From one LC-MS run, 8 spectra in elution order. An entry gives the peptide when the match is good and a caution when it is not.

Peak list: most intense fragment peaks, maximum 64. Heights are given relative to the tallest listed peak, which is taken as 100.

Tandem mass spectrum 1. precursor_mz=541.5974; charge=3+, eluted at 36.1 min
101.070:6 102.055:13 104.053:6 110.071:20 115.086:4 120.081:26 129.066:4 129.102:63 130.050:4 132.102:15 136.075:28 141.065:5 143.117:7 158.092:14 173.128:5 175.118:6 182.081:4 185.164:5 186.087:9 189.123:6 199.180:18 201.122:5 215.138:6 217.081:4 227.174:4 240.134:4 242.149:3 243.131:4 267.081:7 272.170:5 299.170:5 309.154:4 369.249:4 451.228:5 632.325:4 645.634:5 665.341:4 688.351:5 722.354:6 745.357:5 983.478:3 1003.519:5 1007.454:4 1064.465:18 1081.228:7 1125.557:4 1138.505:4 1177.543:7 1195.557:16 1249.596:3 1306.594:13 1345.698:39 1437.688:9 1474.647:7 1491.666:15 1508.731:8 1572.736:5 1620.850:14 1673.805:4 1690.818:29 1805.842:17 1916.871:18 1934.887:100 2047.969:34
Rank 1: LTC[Carbamidomethyl]KNQMMLGRSSP (15%); or EIKNEMATSEAVMGL (15%)
More than one peptide fits the precursor and some of the fragments.
Fragment matches (best match):
1491.666,y13-H2O
1177.543,b10
101.070,imm(Q)
215.138,b2
104.053,imm(M)
745.357,b6
243.131,b4-H2O++
309.154,b5++
1007.454,b8

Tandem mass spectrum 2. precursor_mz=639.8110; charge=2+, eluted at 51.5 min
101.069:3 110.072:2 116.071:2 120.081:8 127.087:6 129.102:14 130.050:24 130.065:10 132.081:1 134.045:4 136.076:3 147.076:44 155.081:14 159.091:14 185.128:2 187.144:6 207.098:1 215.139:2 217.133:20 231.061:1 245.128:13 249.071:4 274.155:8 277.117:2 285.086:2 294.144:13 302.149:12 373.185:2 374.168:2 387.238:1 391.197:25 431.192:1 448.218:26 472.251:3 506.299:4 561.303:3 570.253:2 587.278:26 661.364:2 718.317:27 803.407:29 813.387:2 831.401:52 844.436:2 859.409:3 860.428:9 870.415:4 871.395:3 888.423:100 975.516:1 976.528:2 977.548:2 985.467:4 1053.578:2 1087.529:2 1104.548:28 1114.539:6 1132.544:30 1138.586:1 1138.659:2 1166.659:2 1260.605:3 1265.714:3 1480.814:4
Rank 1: RVSEDMLGPFQ (99%)
Fragment matches:
888.423,b8
831.401,b7
147.076,y1
1132.544,b10
803.407,a7
1104.548,a10
718.317,b6
448.218,y4
587.278,b5
391.197,y3
130.050,y1-NH3
217.133,internal-PF-CO
155.081,internal-GP
294.144,y2
245.128,internal-PF
302.149,internal-GPF
860.428,a8
120.081,imm(F)
1114.539,b10-H2O
127.087,internal-GP-CO
985.467,b9
870.415,b8-H2O
561.303,y5
472.251,b4
871.395,b8-NH3
373.185,y3-H2O
374.168,y3-NH3
277.117,y2-NH3
570.253,b5-NH3
813.387,b7-H2O
431.192,y4-NH3

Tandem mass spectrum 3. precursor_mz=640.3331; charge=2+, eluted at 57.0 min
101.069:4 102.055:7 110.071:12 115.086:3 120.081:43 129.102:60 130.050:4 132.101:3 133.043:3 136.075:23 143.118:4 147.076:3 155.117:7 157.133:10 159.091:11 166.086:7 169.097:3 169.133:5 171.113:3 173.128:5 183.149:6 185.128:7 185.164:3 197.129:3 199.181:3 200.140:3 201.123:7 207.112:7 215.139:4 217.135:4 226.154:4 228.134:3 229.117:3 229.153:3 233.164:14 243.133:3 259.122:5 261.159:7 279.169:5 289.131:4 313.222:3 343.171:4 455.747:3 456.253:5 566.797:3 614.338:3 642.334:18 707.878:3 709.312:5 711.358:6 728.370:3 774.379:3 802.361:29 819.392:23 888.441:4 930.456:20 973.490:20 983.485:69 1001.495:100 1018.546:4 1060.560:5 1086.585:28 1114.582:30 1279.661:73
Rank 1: [Acetyl]-SGRLWC[Carbamidomethyl]KAIF (98%)
Organism: Mus musculus
Fragment matches:
1001.495,b8
1279.661,precursor
983.485,b8-H2O
120.081,imm(F)
1114.582,b9
802.361,b6
1086.585,a9
930.456,b7
642.334,b5
159.091,imm(W)
157.133,internal-AI-CO
166.086,y1
185.128,internal-AI
102.055,a1
261.159,y2-H2O
279.169,y2
456.253,b4
343.171,b3
289.131,internal-C[Carbamidomethyl]K
130.050,b1
614.338,a5
133.043,imm(C(cam))
200.140,internal-KA
313.222,internal-KAI

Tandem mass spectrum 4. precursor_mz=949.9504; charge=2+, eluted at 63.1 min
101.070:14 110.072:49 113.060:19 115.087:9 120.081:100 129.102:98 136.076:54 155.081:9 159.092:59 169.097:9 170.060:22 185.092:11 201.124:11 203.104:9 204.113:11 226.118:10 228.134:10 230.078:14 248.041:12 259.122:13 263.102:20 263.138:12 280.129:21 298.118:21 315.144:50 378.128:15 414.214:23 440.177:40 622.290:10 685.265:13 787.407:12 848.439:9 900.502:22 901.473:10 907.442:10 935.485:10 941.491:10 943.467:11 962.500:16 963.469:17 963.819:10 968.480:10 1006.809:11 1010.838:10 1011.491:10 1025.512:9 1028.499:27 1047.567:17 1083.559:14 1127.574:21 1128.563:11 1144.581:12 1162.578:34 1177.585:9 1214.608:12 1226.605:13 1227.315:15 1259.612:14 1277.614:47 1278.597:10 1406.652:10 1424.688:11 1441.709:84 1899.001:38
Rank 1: no peptide assigned

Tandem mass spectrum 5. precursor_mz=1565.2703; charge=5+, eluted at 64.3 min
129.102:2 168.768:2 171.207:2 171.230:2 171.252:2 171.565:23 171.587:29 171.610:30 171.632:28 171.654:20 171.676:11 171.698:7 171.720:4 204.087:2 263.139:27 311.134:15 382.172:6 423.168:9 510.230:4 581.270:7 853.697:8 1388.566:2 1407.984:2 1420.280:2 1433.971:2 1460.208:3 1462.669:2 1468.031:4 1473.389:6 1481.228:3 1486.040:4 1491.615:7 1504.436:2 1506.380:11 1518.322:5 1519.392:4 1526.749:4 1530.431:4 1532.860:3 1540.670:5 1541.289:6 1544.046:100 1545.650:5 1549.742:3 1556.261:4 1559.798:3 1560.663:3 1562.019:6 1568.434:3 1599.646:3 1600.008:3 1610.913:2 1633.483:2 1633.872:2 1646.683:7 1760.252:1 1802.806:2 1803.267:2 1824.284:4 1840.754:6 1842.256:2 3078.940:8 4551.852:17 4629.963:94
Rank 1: no peptide assigned

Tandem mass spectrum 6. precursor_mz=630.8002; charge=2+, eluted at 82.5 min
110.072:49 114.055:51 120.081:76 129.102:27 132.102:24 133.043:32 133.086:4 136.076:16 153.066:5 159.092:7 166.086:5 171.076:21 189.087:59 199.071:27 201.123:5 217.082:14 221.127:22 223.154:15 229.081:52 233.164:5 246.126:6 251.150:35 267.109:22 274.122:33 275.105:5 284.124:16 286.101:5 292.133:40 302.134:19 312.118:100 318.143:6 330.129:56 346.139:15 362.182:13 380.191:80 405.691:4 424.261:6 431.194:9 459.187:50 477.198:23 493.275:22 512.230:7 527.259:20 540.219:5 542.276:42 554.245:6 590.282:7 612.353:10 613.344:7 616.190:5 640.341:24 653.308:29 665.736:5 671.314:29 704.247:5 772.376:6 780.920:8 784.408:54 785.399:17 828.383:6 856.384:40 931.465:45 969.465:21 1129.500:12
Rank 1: YQLPC[Carbamidomethyl]GHLLC[Carbamidomethyl] (40%); or EEAFLSELEPP (5%)
More than one peptide fits the precursor and some of the fragments.
Fragment matches (best match):
110.072,imm(H)
542.276,y4
292.133,b2
856.384,b7
274.122,b2-H2O
133.043,imm(C(cam))
969.465,b8
136.076,imm(Y)
828.383,a7
275.105,b2-NH3

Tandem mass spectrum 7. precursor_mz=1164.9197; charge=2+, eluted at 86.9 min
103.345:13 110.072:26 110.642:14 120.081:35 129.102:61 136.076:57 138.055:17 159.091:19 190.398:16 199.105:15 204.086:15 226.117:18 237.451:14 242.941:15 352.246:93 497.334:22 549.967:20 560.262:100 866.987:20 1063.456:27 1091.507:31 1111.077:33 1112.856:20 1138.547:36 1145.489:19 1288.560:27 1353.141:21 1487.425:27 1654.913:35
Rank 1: no reliable match

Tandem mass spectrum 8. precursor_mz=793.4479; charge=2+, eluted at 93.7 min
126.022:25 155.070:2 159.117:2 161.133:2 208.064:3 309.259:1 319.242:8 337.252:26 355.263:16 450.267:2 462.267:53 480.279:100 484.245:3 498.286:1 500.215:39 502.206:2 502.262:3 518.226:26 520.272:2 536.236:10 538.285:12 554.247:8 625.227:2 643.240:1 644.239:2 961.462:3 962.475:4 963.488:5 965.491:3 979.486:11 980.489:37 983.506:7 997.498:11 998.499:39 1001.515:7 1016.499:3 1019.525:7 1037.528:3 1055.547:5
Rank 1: none found

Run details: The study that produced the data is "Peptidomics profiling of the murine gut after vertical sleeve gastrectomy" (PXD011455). Species of origin: Mus musculus. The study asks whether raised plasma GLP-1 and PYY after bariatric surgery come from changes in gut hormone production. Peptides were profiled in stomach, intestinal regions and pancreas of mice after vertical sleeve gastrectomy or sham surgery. Experimental condition: extract: 80% acetonitrile supernatant, HLB solid phase extraction, reduced and alkylated peptides. Data were acquired on peptides that had not been treated with a protease. For these measurements the instrument was Q Exactive.